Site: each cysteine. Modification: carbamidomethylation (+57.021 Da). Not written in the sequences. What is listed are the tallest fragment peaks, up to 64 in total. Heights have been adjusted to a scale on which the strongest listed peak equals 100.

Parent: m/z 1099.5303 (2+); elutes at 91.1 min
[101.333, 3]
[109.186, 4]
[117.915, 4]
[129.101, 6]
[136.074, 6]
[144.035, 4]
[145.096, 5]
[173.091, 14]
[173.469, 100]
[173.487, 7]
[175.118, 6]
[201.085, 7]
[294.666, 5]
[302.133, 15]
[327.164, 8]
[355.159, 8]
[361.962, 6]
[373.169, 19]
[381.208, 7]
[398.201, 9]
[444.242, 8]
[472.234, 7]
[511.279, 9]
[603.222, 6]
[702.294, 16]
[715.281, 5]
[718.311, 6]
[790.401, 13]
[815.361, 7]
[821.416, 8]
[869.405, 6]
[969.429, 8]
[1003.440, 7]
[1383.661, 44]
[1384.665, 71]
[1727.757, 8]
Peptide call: TAEAVDDIPFGITSDDAVFSK
Confidence in the match: highly likely, 90%
Close rivals: nothing close
Calculated monoisotopic mass: 2197.0427 Da
Precursor error: +1.5 ppm
Intensity explained: 50%
Cleavages seen: 8 of 20
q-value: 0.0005
Taxon: Labeo rohita
Precursor neutral mass: 2197.046 Da
Order not fixed by the main ion series: T1-A2, P9-I12, T13-V18, F19-K21
Peak identities:
[101.333, 3] ?
[109.186, 4] ?
[117.915, 4] ?
[129.101, 6] y1-H2O
[136.074, 6] ?
[144.035, 4] ?
[145.096, 5] a2
[173.091, 14] b2
[173.469, 100] ?
[173.487, 7] ?
[175.118, 6] ?
[201.085, 7] ?
[294.666, 5] ?
[302.133, 15] b3
[327.164, 8] ?
[355.159, 8] b4-H2O
[361.962, 6] ?
[373.169, 19] b4
[381.208, 7] y3
[398.201, 9] ?
[444.242, 8] a5
[472.234, 7] b5
[511.279, 9] ?
[603.222, 6] ?
[702.294, 16] b7
[715.281, 5] ?
[718.311, 6] ?
[790.401, 13] ?
[815.361, 7] b8
[821.416, 8] ?
[869.405, 6] ?
[969.429, 8] y9
[1003.440, 7] ?
[1383.661, 44] y13
[1384.665, 71] y13 isotope
[1727.757, 8] ?

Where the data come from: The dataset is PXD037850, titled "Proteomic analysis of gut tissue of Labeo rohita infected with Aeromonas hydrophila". The sample was taken from Labeo rohita. Sample conditions: material: intestine tissue; treatment: vehicle (PBS injection); time: 48 hours post infection. The protease used was trypsin. Run on Orbitrap Fusion, fragmented with HCD.